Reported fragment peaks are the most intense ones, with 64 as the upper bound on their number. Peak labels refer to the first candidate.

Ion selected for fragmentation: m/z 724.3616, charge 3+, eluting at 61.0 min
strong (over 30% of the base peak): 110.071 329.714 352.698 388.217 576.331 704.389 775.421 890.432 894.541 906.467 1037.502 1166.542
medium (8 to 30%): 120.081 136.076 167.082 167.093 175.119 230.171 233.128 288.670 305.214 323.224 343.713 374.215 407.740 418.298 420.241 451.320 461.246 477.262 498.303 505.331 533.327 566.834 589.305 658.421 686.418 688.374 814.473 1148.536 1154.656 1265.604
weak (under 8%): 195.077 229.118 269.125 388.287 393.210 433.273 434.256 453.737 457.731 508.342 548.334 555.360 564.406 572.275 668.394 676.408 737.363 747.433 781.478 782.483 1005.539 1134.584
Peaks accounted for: y1 +K(tmtpro) = 451.32, b1 +(tmtpro)-E = 434.26, b3 +AA = 576.33, b4 +Q = 704.39, a3 = 548.33, whole tag = 305.21
Matches:
  (tmtpro)-EAAQTT(ph)VAPTT(ph)ANK(tmtpro) (20%)
  (tmtpro)-EAAQTTVAPT(ph)T(ph)ANK(tmtpro) (20%)
  (tmtpro)-EAAQTT(ph)VAPT(ph)TANK(tmtpro) (20%)
  (tmtpro)-EAAQT(ph)TVAPTT(ph)ANK(tmtpro) (10%)
Localization is not certain.
Measured neutral mass: 2170.063 Da

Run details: Sample from Homo sapiens. Sample details: strain: HEC-50B; material: cells; time: 12 days culture; extract: phosphopeptides (Fe-NTA enrichment); mixed conditions: wild type and MAPK14 knockout, 2D monolayer and 3D spheroid; fraction: 4. Proteolytic enzyme: trypsin. Peptides were fragmented with HCD and the spectra were recorded on Orbitrap Exploris 480.